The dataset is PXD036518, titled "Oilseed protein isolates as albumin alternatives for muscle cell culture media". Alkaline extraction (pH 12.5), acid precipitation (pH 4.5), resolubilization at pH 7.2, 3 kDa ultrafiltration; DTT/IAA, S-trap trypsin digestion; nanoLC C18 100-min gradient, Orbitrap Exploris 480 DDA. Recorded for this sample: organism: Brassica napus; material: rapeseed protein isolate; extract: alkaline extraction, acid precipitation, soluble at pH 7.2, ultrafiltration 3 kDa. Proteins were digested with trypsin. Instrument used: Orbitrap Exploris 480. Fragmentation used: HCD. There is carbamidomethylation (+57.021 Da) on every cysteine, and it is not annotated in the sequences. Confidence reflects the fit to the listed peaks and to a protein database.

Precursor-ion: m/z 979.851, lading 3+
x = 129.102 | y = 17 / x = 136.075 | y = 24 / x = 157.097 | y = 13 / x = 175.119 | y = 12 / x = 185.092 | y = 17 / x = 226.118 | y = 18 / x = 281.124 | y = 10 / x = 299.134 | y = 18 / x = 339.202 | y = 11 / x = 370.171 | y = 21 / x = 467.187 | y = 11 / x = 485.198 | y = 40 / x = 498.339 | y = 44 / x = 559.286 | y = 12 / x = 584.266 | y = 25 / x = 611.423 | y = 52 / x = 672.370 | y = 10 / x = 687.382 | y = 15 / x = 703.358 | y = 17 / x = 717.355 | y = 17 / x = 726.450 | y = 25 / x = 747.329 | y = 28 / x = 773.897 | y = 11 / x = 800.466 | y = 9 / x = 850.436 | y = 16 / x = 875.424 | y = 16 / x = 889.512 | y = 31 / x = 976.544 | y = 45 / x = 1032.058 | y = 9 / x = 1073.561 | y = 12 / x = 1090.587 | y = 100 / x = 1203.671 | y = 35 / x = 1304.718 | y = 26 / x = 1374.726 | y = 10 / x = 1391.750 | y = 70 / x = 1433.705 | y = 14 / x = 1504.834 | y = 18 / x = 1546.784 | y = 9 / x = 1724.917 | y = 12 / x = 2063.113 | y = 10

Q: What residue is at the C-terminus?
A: Arginine, R.

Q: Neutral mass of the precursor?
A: Using (m/z − 1.00728) × 3, the mass is 2936.531 Da.

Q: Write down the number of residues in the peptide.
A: A total of 26 residues.

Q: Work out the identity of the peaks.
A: y1+ 175.119; y4+ 498.339; y5+ 611.423; y6+ 726.450; y7+ 889.512; y8+ 976.544; y9+ 1090.587; y10+ 1203.671; y11+ 1304.718; y12+ 1391.750; y13+ 1504.834; y15+ 1724.917; y18+ 2063.113; y18++ 1032.058; b2+ 185.092; b3+ 299.134; b4+ 370.171; b5+ 485.198; b6+ 584.266; b7+ 747.329; b8+ 875.424; b13+ 1433.705; b13++ 717.355; b14+ 1546.784; b14++ 773.897; y9-NH3+ 1073.561; y12-NH3+ 1374.726; b3-H2O+ 281.124; b5-H2O+ 467.187; a2+ 157.097; PQ internal 226.118; PQL internal 339.202; PQLGY internal 559.286; PQLGYI internal 672.370; Imm-Y 136.075

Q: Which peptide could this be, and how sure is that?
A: PSNADVYKPQLGYISTLNSYDLPILR (prob. 99%)

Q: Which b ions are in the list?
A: b2, b3, b4, b5, b6, b7, b8, b13 and b14.